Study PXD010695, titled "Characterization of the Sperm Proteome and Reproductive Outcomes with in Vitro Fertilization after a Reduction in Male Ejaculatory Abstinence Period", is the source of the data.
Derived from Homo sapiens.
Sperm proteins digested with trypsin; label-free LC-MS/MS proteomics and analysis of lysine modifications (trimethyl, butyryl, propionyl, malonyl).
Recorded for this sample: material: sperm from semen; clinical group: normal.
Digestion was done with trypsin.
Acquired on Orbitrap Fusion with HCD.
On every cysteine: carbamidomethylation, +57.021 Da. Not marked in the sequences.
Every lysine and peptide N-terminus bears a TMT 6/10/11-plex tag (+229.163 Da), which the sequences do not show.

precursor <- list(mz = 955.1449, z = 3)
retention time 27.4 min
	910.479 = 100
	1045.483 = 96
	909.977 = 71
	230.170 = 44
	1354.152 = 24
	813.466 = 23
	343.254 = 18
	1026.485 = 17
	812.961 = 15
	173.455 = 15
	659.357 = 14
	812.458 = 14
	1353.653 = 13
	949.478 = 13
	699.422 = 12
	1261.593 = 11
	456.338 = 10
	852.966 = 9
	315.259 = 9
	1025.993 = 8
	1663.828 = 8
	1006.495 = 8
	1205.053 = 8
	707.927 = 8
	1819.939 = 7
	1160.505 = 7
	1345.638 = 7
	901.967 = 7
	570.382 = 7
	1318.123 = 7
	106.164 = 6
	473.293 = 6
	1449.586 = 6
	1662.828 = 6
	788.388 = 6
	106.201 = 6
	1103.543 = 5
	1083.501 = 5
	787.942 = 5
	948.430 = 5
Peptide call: LLNENPFKCEDPCEGEN[-17.0265]K, moderate
Annotated peaks:
230.170 → whole tag
315.259 → a1
343.254 → b1
456.338 → b2
473.293 → y2
570.382 → b3
659.357 → y4
699.422 → b4
707.927 → b8^2+
787.942 → b9^2+
813.466 → b5
909.977 → b11^2+
910.479 → b11^2+ 13C
948.430 → y6
949.478 → parent-NH3^3+
1025.993 → y13^2+
1026.485 → y13^2+ 13C
1045.483 → y7
1160.505 → y8
1449.586 → y10